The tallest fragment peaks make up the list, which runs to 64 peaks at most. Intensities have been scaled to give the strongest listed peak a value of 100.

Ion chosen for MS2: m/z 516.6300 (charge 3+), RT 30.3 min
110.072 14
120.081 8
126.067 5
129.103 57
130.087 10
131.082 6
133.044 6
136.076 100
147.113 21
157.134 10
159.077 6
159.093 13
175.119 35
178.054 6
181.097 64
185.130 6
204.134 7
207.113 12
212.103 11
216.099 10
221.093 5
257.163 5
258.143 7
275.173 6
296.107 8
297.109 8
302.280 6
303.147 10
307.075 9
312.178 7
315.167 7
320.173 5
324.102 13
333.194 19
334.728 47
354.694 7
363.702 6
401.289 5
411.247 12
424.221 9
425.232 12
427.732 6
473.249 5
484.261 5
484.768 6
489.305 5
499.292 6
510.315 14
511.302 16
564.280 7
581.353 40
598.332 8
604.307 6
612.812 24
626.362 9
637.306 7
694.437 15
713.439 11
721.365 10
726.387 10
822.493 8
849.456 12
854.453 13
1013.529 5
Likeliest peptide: GRPTVSQQIAVVHR
Assignment confidence: confident, 99%
Modifications: none
Molecular formula: C66H114N24O19
Mass error: -0.7 ppm
Cleavages seen: 9 of 13
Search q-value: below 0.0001
Order not shown by the fragments: G1-V5
Fragment annotation:
175.119  y1
312.178  y2
411.247  y3
510.315  y4
581.353  y5
694.437  y6
822.493  y7
511.302  b5
598.332  b6
726.387  b7
363.702  b7²⁺
854.453  b8
427.732  b8²⁺
484.261  b9²⁺
354.694  b7-H2O²⁺
315.167  int(VSQ)
110.072  immonium H

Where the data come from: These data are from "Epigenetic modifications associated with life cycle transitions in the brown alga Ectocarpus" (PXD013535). The analysed material came from Ectocarpus siliculosus. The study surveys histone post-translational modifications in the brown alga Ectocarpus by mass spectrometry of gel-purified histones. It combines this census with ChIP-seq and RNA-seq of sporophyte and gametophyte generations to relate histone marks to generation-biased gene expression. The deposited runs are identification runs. Conditions of this sample: strain: Ec32; material: histones from isolated nuclei; extract: acid-extracted histones, SDS-PAGE gel band, protease digest. Protein cleavage by trypsin. These are HCD spectra acquired on Q Exactive HF-X.